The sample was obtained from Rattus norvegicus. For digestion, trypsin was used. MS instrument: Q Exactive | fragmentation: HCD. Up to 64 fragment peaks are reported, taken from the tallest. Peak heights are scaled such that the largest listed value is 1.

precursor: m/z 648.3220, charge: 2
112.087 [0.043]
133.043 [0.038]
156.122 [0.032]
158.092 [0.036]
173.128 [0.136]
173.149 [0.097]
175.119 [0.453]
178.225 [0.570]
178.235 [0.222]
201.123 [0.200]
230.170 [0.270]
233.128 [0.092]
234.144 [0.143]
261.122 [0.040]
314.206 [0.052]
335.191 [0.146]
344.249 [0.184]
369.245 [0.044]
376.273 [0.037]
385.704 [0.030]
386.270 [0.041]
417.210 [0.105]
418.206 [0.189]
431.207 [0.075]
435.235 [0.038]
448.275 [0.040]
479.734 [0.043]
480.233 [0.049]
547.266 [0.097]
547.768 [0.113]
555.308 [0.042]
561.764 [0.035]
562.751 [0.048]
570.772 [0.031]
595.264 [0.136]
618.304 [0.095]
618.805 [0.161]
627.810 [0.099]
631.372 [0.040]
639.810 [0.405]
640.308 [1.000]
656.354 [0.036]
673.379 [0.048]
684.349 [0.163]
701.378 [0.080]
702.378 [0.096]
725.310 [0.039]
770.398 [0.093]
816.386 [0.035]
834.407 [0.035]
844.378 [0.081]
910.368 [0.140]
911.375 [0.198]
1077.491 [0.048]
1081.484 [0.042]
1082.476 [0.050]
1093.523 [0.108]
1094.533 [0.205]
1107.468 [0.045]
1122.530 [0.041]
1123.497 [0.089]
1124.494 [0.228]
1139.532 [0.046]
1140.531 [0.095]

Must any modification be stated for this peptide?
Yes, record a TMT 6/10/11-plex tag on the N-terminus and carbamidomethylation on C5.

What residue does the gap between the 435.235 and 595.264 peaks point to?
Spacing 160.029 -> cysteine (C) with carbamidomethylation, residue mass 160.031.

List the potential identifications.
[TMT6plex]-RGEEC[Carbamidomethyl]PYR
Est. probability: 95%

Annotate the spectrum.
112.087,R-17 immonium
133.043,C(cam) immonium
158.092,y1-17
175.119,y1
230.170,tag ion
386.270,b1
418.206,y3-17
431.207,b5^2+
435.235,y3
479.734,b6^2+
480.233,b6^2+ iso1
555.308,b3-17
595.264,y4
639.810,precursor-17^2+
673.379,a4
684.349,b4-17
701.378,b4
844.378,b5-17
910.368,y7

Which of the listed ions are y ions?
y1, y3, y4 and y7.

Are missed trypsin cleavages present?
1 missed: after R1.